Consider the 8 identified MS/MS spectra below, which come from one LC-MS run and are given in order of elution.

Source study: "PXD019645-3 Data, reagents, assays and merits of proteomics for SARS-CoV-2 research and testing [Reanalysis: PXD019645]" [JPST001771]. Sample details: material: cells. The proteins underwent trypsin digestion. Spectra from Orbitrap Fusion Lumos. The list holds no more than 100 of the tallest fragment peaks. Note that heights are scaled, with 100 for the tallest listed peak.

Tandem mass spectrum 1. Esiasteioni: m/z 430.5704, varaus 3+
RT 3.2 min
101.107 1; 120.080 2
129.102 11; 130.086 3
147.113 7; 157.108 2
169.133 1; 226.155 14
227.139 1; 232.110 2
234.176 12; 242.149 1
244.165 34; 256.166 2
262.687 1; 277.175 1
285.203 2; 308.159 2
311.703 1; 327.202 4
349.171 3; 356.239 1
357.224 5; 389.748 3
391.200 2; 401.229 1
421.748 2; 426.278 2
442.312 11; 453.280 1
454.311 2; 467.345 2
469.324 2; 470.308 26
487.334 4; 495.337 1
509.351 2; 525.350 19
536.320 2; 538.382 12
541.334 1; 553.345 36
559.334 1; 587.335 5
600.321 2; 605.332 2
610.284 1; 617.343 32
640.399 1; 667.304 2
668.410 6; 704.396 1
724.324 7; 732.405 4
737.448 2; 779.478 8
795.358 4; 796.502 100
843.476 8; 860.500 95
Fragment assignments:
y1 +K: 147.113
y3 +SD: 349.171
y6 +GGF: 610.284
y7 +G: 667.304
y8 +G: 724.324
y9 +A: 795.358
b2 +RK: 285.203
b4 +PI: 495.337
b8: 737.448
y1-H2O: 129.102
y1-NH3: 130.086
a4: 467.345
Imm-K: 101.107
Imm-F: 120.080
Hits:
#1 RKPIAGGGGFSDK, 90%
Modified residues: none
Share of listed intensity explained: 9%
Bonds covered: 8 of 12
Observed mass: 1288.689 Da

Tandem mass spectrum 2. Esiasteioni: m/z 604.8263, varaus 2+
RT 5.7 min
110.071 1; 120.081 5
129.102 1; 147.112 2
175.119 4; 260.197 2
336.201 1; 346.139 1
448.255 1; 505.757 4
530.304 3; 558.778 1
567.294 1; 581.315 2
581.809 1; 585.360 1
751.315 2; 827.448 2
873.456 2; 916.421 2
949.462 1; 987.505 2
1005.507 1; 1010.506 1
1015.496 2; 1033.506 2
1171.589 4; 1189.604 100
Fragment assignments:
y1 +K: 147.112
y2 +L: 260.197
y5 +PLD: 585.360
y7 +C[+57.0215]Q: 873.456
y8 +H: 1010.506
y8++: 505.757
b3 +VVH: 336.201
b8: 949.462
y1-H2O: 129.102
Imm-H: 110.071
Hits:
#1 VVHC[+57.0215]QPLDLK, 90%
Modified residues: carbamidomethylation on C4
Share of listed intensity explained: 12%
Bonds covered: 5 of 9
Observed mass: 1207.638 Da

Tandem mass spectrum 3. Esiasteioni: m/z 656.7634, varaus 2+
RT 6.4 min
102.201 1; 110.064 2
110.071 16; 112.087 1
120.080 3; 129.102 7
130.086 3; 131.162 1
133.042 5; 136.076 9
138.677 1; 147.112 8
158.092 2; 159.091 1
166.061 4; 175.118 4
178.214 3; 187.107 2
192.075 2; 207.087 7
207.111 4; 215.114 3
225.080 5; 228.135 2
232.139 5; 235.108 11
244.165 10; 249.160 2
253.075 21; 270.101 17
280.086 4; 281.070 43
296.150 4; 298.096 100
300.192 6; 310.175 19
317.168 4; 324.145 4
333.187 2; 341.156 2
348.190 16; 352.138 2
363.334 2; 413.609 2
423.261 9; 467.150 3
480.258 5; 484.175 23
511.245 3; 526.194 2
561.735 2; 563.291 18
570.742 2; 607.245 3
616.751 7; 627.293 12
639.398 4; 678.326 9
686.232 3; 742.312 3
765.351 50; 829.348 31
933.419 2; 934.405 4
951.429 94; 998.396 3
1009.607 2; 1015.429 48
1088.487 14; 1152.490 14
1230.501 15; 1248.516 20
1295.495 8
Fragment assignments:
y1 +R: 175.118
y2 +G: 232.139
y3 +T: 333.187
y4 +F: 480.258
y5 +M[+15.9949]: 627.293
y6 +D: 742.312
y7 +S: 829.348
y8 +W: 1015.429
y9 +H: 1152.490
b2 +C[+57.0215]H: 298.096
b3 +W: 484.175
b5 +SD: 686.232
y1-NH3: 158.092
y2-NH3: 215.114
y5-CH4SO: 563.291
y7-CH4SO: 765.351
y8-CH4SO: 951.429
y8-NH3: 998.396
y9-CH4SO: 1088.487
b2-H2O: 280.086
a1: 133.042
a2: 270.101
Imm-H: 110.071
Imm-R-NH3: 112.087
Imm-F: 120.080
Imm-W: 159.091
Hits:
#1 C[+57.0215]HWSDM[+15.9949]FTGR, 99%
Modified residues: carbamidomethylation on C1 and oxidation on M6
Share of listed intensity explained: 61%
Bonds covered: 9 of 9
Observed mass: 1311.512 Da

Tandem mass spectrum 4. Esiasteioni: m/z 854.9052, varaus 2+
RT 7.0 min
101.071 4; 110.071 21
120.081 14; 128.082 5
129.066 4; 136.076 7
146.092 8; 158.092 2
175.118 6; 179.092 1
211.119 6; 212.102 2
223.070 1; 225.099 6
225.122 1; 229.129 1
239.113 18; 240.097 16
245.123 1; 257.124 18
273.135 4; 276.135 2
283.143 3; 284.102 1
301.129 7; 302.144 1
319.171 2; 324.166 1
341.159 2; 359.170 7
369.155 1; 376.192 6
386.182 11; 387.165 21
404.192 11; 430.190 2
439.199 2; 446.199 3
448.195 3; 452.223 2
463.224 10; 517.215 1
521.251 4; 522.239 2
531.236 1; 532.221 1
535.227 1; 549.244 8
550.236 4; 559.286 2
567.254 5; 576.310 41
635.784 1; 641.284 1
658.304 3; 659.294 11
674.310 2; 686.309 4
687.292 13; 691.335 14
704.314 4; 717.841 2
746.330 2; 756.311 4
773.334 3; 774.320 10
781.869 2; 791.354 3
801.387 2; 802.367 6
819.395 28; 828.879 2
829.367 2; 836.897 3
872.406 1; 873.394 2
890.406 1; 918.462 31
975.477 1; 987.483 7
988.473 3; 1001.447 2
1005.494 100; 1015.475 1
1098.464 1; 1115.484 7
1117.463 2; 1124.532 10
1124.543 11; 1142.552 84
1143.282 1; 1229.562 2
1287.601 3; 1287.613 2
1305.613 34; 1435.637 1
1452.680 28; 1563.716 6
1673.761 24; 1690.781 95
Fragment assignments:
y1 +R: 175.118
y3 +GS: 319.171
y4 +G: 376.192
y5 +S: 463.224
y6 +L: 576.310
y7 +D: 691.335
y8 +Q: 819.395
y9 +V: 918.462
y10 +S: 1005.494
y11 +H: 1142.552
y12 +Y: 1305.613
y13 +F: 1452.680
b2 +QQ: 257.124
b3 +F: 404.192
b4 +Y: 567.254
b5 +H: 704.314
b7 +SV: 890.406
y1-NH3: 158.092
y2-NH3: 245.123
y3-NH3: 302.144
y4-NH3: 359.170
y5-NH3: 446.199
y6-NH3: 559.286
y7-NH3: 674.310
y8-H2O: 801.387
y8-NH3: 802.367
y10-H2O: 987.483
y10-NH3: 988.473
y11-H2O: 1124.543
y12-H2O: 1287.613
y13-H2O++: 717.841
y14-NH3: 1563.716
y14-H2O++: 781.869
b2-H2O: 239.113
b2-NH3: 240.097
b3-H2O: 386.182
b3-NH3: 387.165
b4-H2O: 549.244
b5-H2O: 686.309
b5-NH3: 687.292
b6-H2O: 773.334
b6-NH3: 774.320
b7-H2O: 872.406
b7-NH3: 873.394
b8-NH3: 1001.447
b9-H2O: 1115.484
b10-NH3: 1229.562
b11-H2O++: 658.304
a1: 101.071
a2: 229.129
int(HS): 225.099
int(YH-CO): 273.135
int(QF): 276.135
int(YH): 301.129
int(HSV): 324.166
int(SVQD): 430.190
int(QFY): 439.199
int(FYH): 448.195
int(HSVQ): 452.223
int(FYHS): 535.227
Imm-H: 110.071
Imm-F: 120.081
Imm-Y: 136.076
Hits:
#1 QQFYHSVQDLSGGSR, 99%
Modified residues: none
Share of listed intensity explained: 76%
Bonds covered: 12 of 14
Observed mass: 1707.796 Da

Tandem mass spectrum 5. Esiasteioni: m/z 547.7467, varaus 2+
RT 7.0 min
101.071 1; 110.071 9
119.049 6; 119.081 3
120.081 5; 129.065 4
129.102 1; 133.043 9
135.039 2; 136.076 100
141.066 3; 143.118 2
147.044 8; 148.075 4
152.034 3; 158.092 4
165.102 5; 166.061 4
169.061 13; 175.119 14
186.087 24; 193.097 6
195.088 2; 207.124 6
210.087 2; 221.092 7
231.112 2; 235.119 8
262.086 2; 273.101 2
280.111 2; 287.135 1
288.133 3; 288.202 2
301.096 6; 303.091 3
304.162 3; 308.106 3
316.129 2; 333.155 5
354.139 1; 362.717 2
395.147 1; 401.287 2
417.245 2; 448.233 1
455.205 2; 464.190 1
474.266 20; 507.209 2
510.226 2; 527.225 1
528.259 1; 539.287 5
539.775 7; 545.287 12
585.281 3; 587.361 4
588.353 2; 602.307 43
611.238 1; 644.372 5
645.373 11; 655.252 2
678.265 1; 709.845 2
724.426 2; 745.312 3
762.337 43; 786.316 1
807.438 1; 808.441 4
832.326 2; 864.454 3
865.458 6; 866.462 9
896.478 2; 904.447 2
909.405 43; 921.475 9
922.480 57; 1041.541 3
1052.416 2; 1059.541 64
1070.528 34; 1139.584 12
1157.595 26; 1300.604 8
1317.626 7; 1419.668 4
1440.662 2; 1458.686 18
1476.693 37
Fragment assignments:
y1 +R: 175.119
y2 +L: 288.202
y3 +C[+57.0215]: 448.233
y4 +P: 545.287
y5 +G: 602.307
y6 +C[+57.0215]: 762.337
y7 +F: 909.405
y7++: 455.205
b2 +GQ: 186.087
b3 +F: 333.155
y4-NH3: 528.259
y5-NH3: 585.281
y6-NH3: 745.312
b2-NH3: 169.061
b3-NH3: 316.129
a2: 158.092
Imm-Q: 101.071
Imm-F: 120.081
Imm-C(cam): 133.043
Hits:
#1 GQFC[+57.0215]GPC[+57.0215]LR, 99%
Modified residues: carbamidomethylation on C4 and carbamidomethylation on C7
Share of listed intensity explained: 28%
Bonds covered: 7 of 8
Observed mass: 1093.479 Da

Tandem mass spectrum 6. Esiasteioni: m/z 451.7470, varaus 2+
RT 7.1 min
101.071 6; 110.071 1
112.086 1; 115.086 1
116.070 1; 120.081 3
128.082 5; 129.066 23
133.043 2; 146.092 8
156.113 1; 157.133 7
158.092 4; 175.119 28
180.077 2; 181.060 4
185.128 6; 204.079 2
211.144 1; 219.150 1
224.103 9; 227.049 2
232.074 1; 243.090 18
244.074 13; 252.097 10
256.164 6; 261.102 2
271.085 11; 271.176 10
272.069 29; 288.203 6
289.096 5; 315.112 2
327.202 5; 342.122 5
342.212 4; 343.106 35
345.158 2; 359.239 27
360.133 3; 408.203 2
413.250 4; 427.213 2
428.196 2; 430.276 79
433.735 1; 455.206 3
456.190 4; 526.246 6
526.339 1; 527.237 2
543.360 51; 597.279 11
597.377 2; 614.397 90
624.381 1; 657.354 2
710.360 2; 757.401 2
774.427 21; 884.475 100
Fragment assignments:
y1 +R: 175.119
y2 +L: 288.203
y3 +A: 359.239
y4 +A: 430.276
y5 +L: 543.360
y6 +A: 614.397
y7 +C[+57.0215]: 774.427
b2 +QC[+57.0215]: 289.096
b3 +A: 360.133
y1-NH3: 158.092
y2-NH3: 271.176
y3-NH3: 342.212
y4-NH3: 413.250
y5-NH3: 526.339
y6-NH3: 597.377
y7-NH3: 757.401
b2-H2O: 271.085
b2-NH3: 272.069
b3-H2O: 342.122
b3-NH3: 343.106
b4-H2O: 455.206
b4-NH3: 456.190
b5-H2O: 526.246
b6-H2O: 597.279
b7-H2O: 710.360
a1: 101.071
a2: 261.102
int(AL-CO): 157.133
int(AL): 185.128
int(C[+57.0215]A-CO): 204.079
int(C[+57.0215]A): 232.074
int(ALA): 256.164
int(ALAA): 327.202
int(C[+57.0215]AL): 345.158
Imm-R-NH3: 112.086
Imm-C(cam): 133.043
Hits:
#1 QC[+57.0215]ALAALR, 99%
Modified residues: carbamidomethylation on C2
Share of listed intensity explained: 69%
Bonds covered: 7 of 7
Observed mass: 901.479 Da

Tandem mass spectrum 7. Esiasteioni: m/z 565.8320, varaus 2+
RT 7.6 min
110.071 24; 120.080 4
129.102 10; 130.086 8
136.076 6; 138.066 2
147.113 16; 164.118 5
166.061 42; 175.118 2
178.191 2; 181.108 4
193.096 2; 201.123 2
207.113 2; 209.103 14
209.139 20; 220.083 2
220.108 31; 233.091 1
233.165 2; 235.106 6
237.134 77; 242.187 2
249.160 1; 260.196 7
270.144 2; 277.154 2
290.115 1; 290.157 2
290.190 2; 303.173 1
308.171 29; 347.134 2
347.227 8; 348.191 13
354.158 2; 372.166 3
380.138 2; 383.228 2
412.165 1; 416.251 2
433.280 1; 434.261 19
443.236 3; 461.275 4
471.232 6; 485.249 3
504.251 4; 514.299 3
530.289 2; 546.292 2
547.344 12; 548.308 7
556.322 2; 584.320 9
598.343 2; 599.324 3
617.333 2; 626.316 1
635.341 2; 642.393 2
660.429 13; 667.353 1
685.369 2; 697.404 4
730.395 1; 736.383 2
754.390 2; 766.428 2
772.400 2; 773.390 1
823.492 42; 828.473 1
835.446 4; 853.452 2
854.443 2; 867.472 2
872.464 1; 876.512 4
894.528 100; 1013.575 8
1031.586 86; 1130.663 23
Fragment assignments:
y1 +K: 147.113
y2 +L: 260.196
y3 +S: 347.227
y4 +S: 434.261
y5 +I: 547.344
y6 +I: 660.429
y7 +Y: 823.492
y8 +A: 894.528
y9 +H: 1031.586
b2 +VH: 237.134
b3 +A: 308.171
b4 +Y: 471.232
b5 +I: 584.320
b6 +I: 697.404
y1-H2O: 129.102
y1-NH3: 130.086
y2-H2O: 242.187
y4-H2O: 416.251
y8-H2O: 876.512
y9-H2O: 1013.575
b3-H2O: 290.157
b7-H2O: 766.428
b8-H2O: 853.452
a2: 209.139
a4: 443.236
a5: 556.322
int(HA-CO): 181.108
int(IS): 201.123
int(AY-CO): 207.113
int(HA): 209.103
int(AY): 235.106
int(YI-CO): 249.160
int(YI): 277.154
int(AYI): 348.191
int(HAY): 372.166
int(AYII): 461.275
int(HAYI): 485.249
Imm-H: 110.071
Imm-Y: 136.076
Hits:
#1 VHAYIISSLK, 99%
Modified residues: none
Share of listed intensity explained: 76%
Bonds covered: 9 of 9
Observed mass: 1129.649 Da

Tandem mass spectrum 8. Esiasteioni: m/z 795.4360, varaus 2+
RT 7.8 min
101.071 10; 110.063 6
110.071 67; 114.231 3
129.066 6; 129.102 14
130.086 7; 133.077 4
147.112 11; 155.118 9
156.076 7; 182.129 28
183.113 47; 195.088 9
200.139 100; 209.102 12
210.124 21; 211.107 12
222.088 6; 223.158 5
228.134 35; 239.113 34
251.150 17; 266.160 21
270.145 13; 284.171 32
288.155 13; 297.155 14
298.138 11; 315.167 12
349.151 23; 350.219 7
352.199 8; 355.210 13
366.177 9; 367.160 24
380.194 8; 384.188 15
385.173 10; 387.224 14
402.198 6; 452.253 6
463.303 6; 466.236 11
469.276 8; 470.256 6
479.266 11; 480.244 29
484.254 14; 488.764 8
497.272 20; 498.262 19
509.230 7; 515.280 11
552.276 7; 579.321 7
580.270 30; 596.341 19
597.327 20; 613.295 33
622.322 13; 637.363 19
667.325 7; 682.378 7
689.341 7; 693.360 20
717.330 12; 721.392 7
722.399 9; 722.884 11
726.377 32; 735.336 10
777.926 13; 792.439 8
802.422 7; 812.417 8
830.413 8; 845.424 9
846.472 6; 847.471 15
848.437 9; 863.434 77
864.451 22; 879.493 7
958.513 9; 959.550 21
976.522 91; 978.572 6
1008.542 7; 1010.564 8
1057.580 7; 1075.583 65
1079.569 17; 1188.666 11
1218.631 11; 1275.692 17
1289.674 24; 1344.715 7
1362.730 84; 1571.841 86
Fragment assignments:
y1 +K: 147.112
y2 +H: 284.171
y3 +A: 355.210
y4 +E: 484.254
y5 +E: 613.295
y6 +I: 726.377
y7 +H: 863.434
y8 +L: 976.522
y8++: 488.764
y9 +V: 1075.583
y10 +L: 1188.666
y11 +S: 1275.692
y12 +S: 1362.730
b2 +QV: 228.134
b3 +S: 315.167
b4 +S: 402.198
b5 +L: 515.280
y1-H2O: 129.102
y1-NH3: 130.086
y2-H2O: 266.160
y4-H2O: 466.236
y7-H2O: 845.424
y8-H2O: 958.513
y8-NH3++: 480.244
y9-H2O: 1057.580
y12-H2O: 1344.715
y13-H2O++: 722.399
y13-NH3++: 722.884
b2-H2O: 210.124
b2-NH3: 211.107
b3-H2O: 297.155
b3-NH3: 298.138
b4-H2O: 384.188
b4-NH3: 385.173
b5-H2O: 497.272
b5-NH3: 498.262
b6-H2O: 596.341
b6-NH3: 597.327
b8-H2O: 846.472
b8-NH3: 847.471
b9-H2O: 959.550
b11-NH3: 1218.631
b12-NH3: 1289.674
a1: 101.071
a2: 200.139
int(AH): 209.102
int(LH): 251.150
int(SSL-H2O): 270.145
int(SSL): 288.155
int(VLH): 350.219
int(HIE): 380.194
int(VSSL): 387.224
int(LVLH): 463.303
Imm-H: 110.071
Hits:
#1 QVSSLVLHIEEAHK, 99%
Modified residues: none
Share of listed intensity explained: 66%
Bonds covered: 12 of 13
Observed mass: 1588.857 Da